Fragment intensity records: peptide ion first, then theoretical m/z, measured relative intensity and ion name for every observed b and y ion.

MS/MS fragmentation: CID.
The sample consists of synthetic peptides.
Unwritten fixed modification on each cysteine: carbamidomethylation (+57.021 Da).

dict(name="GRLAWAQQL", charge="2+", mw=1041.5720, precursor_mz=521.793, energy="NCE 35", moz=np.array([214.130,260.160,292.669,327.214,328.187,388.219,392.217,398.251,456.246,459.256,493.283,584.330,645.336,655.367,716.373,783.426,829.457,911.485]), rel_int=np.array([30,189,1,24,52,91,111,183,999,189,31,346,127,189,11,377,50,53]), assignment=["b2","y2","b5²⁺","b3","b6²⁺","y3","b7²⁺","b4","b8²⁺","y4","y8²⁺","b5","y5","b6","y6","b7","y7","b8"])

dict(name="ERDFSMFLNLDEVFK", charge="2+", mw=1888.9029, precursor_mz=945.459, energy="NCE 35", moz=np.array([286.151,294.181,393.250,401.178,457.197,489.269,522.292,548.246,562.803,570.761,627.303,628.323,635.278,637.319,684.816,745.373,749.338,750.403,766.319,798.872,802.887,864.446,872.406,880.937,913.387,977.530,1026.471,1124.599,1140.514,1253.598,1255.639,1342.671,1368.625,1489.740,1497.668,1596.736,1604.766,1743.805,1760.868]), rel_int=np.array([23,175,130,101,21,3,452,78,6,14,77,10,52,184,107,5,143,155,197,52,17,291,74,999,417,226,394,220,189,206,81,56,910,180,381,554,83,265,8]), assignment=["b2","y2","y3","b3","b7²⁺","y8²⁺","y4","b4","y9²⁺","b9²⁺","b10²⁺","y10²⁺","b5","y5","b11²⁺","y12²⁺","b12²⁺","y6","b6","b13²⁺","y13²⁺","y7","b14²⁺","y14²⁺","b7","y8","b8","y9","b9","b10","y10","y11","b11","y12","b12","b13","y13","b14","y14"])

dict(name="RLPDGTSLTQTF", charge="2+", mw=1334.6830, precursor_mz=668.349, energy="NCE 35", moz=np.array([267.134,270.192,364.190,367.245,395.193,420.732,471.256,482.272,496.240,535.285,539.294,585.809,609.324,640.341,696.356,727.373,797.404,840.457,854.425,941.505,969.452,1066.505,1069.564,1170.611]), rel_int=np.array([250,69,2,7,44,10,55,64,92,115,28,999,32,132,40,49,9,292,37,185,1,97,407,30]), assignment=["y2","b2","b7²⁺","b3","y3","b8²⁺","b9²⁺","b4","y4","b10²⁺","b5","b11²⁺","y5","b6","y6","b7","y7","b8","y8","b9","y9","y10","b10","b11"])

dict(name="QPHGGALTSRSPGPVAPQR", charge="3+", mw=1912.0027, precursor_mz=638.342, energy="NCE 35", moz=np.array([182.092,226.119,236.137,239.114,303.178,331.174,334.198,362.709,363.178,400.230,411.235,420.199,425.214,454.751,471.267,477.220,503.265,546.781,548.258,570.336,576.318,595.307,623.818,626.841,661.342,667.389,672.344,683.383,718.902,721.879,724.410,747.413,762.389,775.924,805.924,821.463,844.453,849.421,869.953,908.495,1005.522,1064.596,1092.554,1151.628,1189.607,1513.787]), rel_int=np.array([1,8,1,1,2,2,15,1,3,15,46,3,3,9,15,4,10,10,6,8,75,15,32,439,5,21,3,120,46,2,18,100,12,251,4,53,999,10,3,24,1,1,1,1,1,1]), assignment=["b3²⁺","b2","y4²⁺","b5²⁺","y2","b7²⁺","y6²⁺","y7²⁺","b3","y3","y8²⁺","b4","b9²⁺","y9²⁺","y4","b5","b10²⁺","b11²⁺","b6","y5","y11²⁺","b12²⁺","b13²⁺","y12²⁺","b7","y6","b14²⁺","y13²⁺","y14²⁺","b15²⁺","y7","y15²⁺","b8","y16²⁺","b17²⁺","y8","y17²⁺","b9","b18²⁺","y9","b10","y10","b11","y11","b12","b16"])

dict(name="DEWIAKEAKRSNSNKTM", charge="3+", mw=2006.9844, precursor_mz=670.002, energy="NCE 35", moz=np.array([190.104,245.077,247.126,251.106,290.642,372.190,379.201,391.179,431.156,436.711,469.230,472.230,493.244,533.277,544.240,568.796,614.328,615.277,633.317,694.319,697.364,714.865,732.883,743.372,758.381,781.351,789.425,815.403,872.415,879.450,882.465,929.974,937.452,943.452,946.986,1065.547,1071.547,1136.584,1227.648,1265.627,1428.723,1464.759]), rel_int=np.array([14,29,1,53,1,1,10,1,101,1,15,3,5,25,41,78,147,72,86,12,75,54,176,7,27,41,253,115,42,999,185,29,13,8,1,9,8,4,3,3,1,1]), assignment=["y3²⁺","b2","y4²⁺","y2","y5²⁺","b6²⁺","y3","y7²⁺","b3","b7²⁺","y8²⁺","b8²⁺","y4","y9²⁺","b4","y10²⁺","b10²⁺","b5","y11²⁺","y6","y12²⁺","b12²⁺","y13²⁺","b6","b13²⁺","y7","y14²⁺","b14²⁺","b7","b15²⁺","y15²⁺","b16²⁺","y8","b8","y16²⁺","y9","b9","y10","b10","y11","b12","y13"])

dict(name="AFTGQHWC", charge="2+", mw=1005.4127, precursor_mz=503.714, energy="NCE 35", moz=np.array([179.048,219.113,315.626,320.160,365.128,377.182,394.661,414.693,468.195,502.187,630.245,642.299,687.267,788.314,828.379,935.383]), rel_int=np.array([111,245,2,160,94,51,389,11,283,1,54,55,311,999,206,4]), assignment=["y1","b2","y4²⁺","b3","y2","b4","y6²⁺","b7²⁺","y7²⁺","y3","y4","b6","y5","y6","b7","y7"])

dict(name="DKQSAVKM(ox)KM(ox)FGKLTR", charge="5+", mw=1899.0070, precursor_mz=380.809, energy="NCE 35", moz=np.array([138.587,173.120,175.119,186.598,192.127,195.129,230.114,241.150,244.129,253.145,259.176,265.632,276.167,287.687,290.162,302.157,315.166,361.221,372.188,389.251,393.867,424.570,434.739,452.731,457.593,459.220,481.272,498.787,504.595,510.283,516.779,517.346,530.257,542.290,552.969,572.304,574.367,575.972,590.297,595.667,629.325,636.352,692.342,721.405,721.436,756.389,757.420,863.455,868.471,904.456]), rel_int=np.array([2,5,34,23,1,65,16,5,30,12,16,37,122,31,75,2,17,816,143,58,27,241,84,45,999,94,164,64,111,79,102,38,57,11,8,62,13,2,3,4,9,12,6,4,4,1,6,1,1,1]), assignment=["y2²⁺","y4³⁺","y1","b3²⁺","y5³⁺","y3²⁺","b4²⁺","y6³⁺","b2","b7³⁺","y4²⁺","b5²⁺","y2","y5²⁺","y7³⁺","b8³⁺","b6²⁺","y6²⁺","b3","y3","b10³⁺","y10³⁺","y7²⁺","b8²⁺","y11³⁺","b4","y12³⁺","y8²⁺","b13³⁺","y13³⁺","b9²⁺","y4","b5","b14³⁺","y14³⁺","y9²⁺","y5","b15³⁺","b10²⁺","y15³⁺","b6","y10²⁺","b12²⁺","y12²⁺","y6","b13²⁺","b7","b15²⁺","y7","b8"])

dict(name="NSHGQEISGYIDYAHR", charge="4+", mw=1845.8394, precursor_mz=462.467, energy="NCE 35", moz=np.array([156.593,175.119,192.111,202.082,221.107,262.614,273.643,312.178,313.156,327.136,331.156,332.163,339.141,361.174,383.678,387.698,398.868,427.194,455.704,469.230,484.569,497.741,503.576,524.221,537.236,541.257,546.278,549.262,558.250,578.273,593.778,597.799,651.291,653.264,661.305,662.320,726.349,732.823,754.860,766.348,768.342,774.389,823.390,853.380,866.906,910.401,937.453,994.474,1073.465,1081.506]), rel_int=np.array([1,6,1,2,2,6,18,13,13,37,19,8,4,160,108,38,61,68,21,31,1,181,4,15,11,999,17,20,1,65,6,93,13,112,28,37,1,3,1,23,3,7,1,1,1,2,1,1,1,1]), assignment=["y2²⁺","y1","y3²⁺","b2","y5³⁺","b5²⁺","y4²⁺","y2","y7³⁺","b6²⁺","y5²⁺","y8³⁺","b3","y9³⁺","b7²⁺","y6²⁺","y10³⁺","b8²⁺","b9²⁺","y7²⁺","y12³⁺","y8²⁺","y13³⁺","b5","b10²⁺","y9²⁺","y4","y14³⁺","b15³⁺","y15³⁺","b11²⁺","y10²⁺","b12²⁺","b6","y5","y11²⁺","y12²⁺","b13²⁺","y13²⁺","b7","b14²⁺","y6","y14²⁺","b8","y15²⁺","b9","y7","y8","b10","y9"])

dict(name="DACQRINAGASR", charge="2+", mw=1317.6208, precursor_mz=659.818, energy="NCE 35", moz=np.array([262.151,288.148,333.188,347.102,390.210,422.741,461.247,475.161,486.770,493.727,529.246,566.786,572.762,575.290,602.304,631.262,688.374,744.346,844.475,858.389,929.426,972.533,986.447,1057.484,1132.564,1144.516]), rel_int=np.array([14,1,5,10,18,3,34,10,20,1,5,31,3,51,999,30,46,16,2,24,15,4,13,19,1,29]), assignment=["y2","y6²⁺","y3","b3","y4","y8²⁺","y5","b4","y9²⁺","b9²⁺","b10²⁺","y10²⁺","b11²⁺","y6","y11²⁺","b5","y7","b6","y8","b7","b8","y9","b9","b10","y10","b11"])

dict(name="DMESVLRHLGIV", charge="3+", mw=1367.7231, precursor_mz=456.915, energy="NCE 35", moz=np.array([231.170,247.075,288.192,347.722,376.117,401.276,404.264,416.205,463.149,484.735,497.314,538.335,541.277,561.835,562.218,569.787,626.329,627.355,675.302,694.436,807.520,831.403,906.588,968.462,993.620,1138.567]), rel_int=np.array([21,104,5,9,27,11,24,6,1,7,157,11,16,999,879,88,382,116,2,4,2,1,1,1,1,1]), assignment=["y2","b2","y3","y6²⁺","b3","y4","y7²⁺","b7²⁺","b4","b8²⁺","y9²⁺","y5","b9²⁺","y10²⁺","b5","b10²⁺","b11²⁺","y11²⁺","b6","y6","y7","b7","y8","b8","y9","b10"])

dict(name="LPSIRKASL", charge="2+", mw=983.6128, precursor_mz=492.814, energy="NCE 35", moz=np.array([211.144,219.134,290.171,298.176,344.229,348.232,383.750,387.745,411.260,418.266,427.266,436.272,567.361,574.367,687.451,695.456,766.493,774.483,853.525,871.536]), rel_int=np.array([24,21,3,9,3,7,62,88,4,47,192,999,11,22,30,22,29,134,10,45]), assignment=["b2","y2","y3","b3","y6²⁺","b6²⁺","b7²⁺","y7²⁺","b4","y4","b8²⁺","y8²⁺","b5","y5","y6","b6","b7","y7","b8","y8"])

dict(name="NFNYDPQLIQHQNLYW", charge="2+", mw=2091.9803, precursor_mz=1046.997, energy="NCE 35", moz=np.array([368.160,376.162,481.245,539.225,551.277,595.287,654.252,720.375,723.346,751.305,806.879,859.420,860.405,863.421,879.363,916.442,944.952,988.464,992.447,1101.548,1105.531,1214.632,1233.590,1342.690,1370.649,1439.743,1498.707,1554.770,1612.750,1717.833,1725.834,1831.876,1888.898]), rel_int=np.array([82,34,14,80,7,9,146,24,16,13,50,9,120,191,109,99,999,117,103,139,136,84,55,12,23,466,33,115,51,42,136,11,1]), assignment=["y2","b3","y3","b4","y8²⁺","y4","b5","y11²⁺","y5","b6","b13²⁺","y13²⁺","y6","b14²⁺","b7","y14²⁺","b15²⁺","y7","b8","y8","b9","y9","b10","y10","b11","y11","b12","y12","b13","y13","b14","y14","b15"])

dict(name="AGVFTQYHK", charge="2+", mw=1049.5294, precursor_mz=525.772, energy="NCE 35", moz=np.array([147.113,228.134,284.172,288.150,338.674,375.203,412.208,447.235,452.719,461.743,476.250,490.253,575.294,604.309,676.341,767.372,823.410,904.431,922.478,979.500]), rel_int=np.array([1,213,90,65,17,49,540,172,99,713,60,486,207,45,830,60,999,316,86,11]), assignment=["y1","b3","y2","y4²⁺","y5²⁺","b4","y6²⁺","y3","b8²⁺","y7²⁺","b5","y8²⁺","y4","b6","y5","b7","y6","b8","y7","y8"])